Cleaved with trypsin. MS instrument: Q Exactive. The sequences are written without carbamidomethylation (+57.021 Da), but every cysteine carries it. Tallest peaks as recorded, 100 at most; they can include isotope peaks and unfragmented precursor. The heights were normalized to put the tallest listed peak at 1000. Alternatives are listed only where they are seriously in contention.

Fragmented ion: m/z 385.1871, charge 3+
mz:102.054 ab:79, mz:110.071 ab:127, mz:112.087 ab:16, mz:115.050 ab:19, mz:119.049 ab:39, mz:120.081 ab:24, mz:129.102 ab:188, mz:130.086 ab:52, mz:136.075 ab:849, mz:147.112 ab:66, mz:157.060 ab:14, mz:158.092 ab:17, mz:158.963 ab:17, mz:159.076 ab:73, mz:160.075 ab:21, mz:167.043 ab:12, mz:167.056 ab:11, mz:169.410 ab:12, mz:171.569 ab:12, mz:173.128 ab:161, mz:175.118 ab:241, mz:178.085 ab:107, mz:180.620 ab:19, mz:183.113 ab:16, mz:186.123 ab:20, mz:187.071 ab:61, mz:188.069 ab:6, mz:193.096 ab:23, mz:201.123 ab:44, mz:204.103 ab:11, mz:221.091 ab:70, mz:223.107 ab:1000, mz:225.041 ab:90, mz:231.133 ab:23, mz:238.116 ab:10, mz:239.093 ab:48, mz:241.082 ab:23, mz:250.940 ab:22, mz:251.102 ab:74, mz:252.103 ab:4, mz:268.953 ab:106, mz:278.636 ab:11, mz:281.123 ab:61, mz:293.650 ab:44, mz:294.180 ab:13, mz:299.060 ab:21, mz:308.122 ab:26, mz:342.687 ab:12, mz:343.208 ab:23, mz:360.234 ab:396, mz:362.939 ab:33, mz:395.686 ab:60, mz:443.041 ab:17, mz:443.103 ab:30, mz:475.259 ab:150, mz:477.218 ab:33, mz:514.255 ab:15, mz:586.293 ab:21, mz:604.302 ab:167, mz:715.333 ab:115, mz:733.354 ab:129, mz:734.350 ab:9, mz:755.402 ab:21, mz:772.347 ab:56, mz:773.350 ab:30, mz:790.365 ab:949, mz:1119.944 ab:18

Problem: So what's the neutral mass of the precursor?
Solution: Multiplying (m/z − 1.00728) by 3 gives a neutral mass of 1152.539 Da.

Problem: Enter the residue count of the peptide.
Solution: It contains 10 residues.

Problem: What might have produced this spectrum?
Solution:
#1 ISYGEEN(+0.98)GKR, 0.99

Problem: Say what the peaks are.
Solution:
immonium E: 102.05
immonium R-17: 112.09
immonium Y: 136.08
y1-17: 158.09
int. GE-28: 159.08
a2: 173.13
y1: 175.12
y3^2: 180.62
b2-18: 183.11
int. GK: 186.12
int. GE: 187.07
int. YG-28: 193.10
b2: 201.12
int. YG: 221.09
int. SY-28: 223.11
int. SY: 251.10
int. SY isotope: 252.10
y5-18^2: 293.65
int. SYG: 308.12
y3-17: 343.21
y3: 360.23
y7^2: 395.69
y4: 475.26
y8^2: 477.22
y5-18: 586.29
y5: 604.30
y6-18: 715.33
y7: 790.37

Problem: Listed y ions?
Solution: y1, y3, y4, y5, y7 and y8.

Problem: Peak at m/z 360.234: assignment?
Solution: The peak at m/z 360.234 is y3: the last 3 residues (GKR), charge 1+.

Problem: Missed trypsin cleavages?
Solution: The missed-cleavage count is 1, with no cut after K9.

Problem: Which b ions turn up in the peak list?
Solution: b2.